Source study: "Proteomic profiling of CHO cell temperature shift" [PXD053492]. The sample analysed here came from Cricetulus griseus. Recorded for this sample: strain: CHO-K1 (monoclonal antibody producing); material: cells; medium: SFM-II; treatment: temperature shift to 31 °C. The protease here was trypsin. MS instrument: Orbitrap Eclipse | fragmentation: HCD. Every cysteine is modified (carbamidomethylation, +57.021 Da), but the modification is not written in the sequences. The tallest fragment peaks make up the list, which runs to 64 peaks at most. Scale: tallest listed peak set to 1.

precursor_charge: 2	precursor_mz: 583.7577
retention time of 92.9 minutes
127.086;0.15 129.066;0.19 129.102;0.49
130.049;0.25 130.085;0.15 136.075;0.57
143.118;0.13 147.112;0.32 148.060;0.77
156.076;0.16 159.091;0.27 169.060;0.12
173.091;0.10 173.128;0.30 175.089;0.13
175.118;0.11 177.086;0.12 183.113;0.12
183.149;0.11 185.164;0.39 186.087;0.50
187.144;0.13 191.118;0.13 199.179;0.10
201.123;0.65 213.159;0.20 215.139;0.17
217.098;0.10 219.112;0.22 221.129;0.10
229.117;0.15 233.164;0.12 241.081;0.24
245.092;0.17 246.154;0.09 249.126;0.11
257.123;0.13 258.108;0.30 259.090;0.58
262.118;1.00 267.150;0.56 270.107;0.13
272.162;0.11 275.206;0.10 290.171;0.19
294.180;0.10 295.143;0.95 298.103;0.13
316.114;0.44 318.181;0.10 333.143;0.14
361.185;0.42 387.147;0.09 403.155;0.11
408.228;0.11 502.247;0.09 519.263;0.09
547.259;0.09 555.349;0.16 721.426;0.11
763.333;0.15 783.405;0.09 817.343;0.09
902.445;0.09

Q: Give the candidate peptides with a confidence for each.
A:
- FNVWDTAGQE, almost certain, 99%

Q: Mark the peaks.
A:
- 148.060: y1 +E
- 333.143: y3 +GQ
- 262.118: b2 +FN
- 361.185: b3 +V
- 547.259: b4 +W
- 763.333: b6 +DT
- 130.049: y1-H2O
- 258.108: y2-H2O
- 259.090: y2-NH3
- 316.114: y3-NH3
- 387.147: y4-NH3
- 245.092: b2-NH3
- 817.343: b7-NH3
- 257.123: AGQ internal
- 159.091: W immonium

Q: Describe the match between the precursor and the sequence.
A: Calculated m/z: 583.7593; error: -2.7 ppm.

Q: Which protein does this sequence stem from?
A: GTP-binding nuclear protein Ran (LOC100771164, G3IHE5), residues 61 to 70 (shared; other genes: 2).

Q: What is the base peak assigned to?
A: At m/z 262.118: b2, corresponding to the first 2 residues (FN), charge 1+.

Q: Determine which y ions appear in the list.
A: y1 and y3.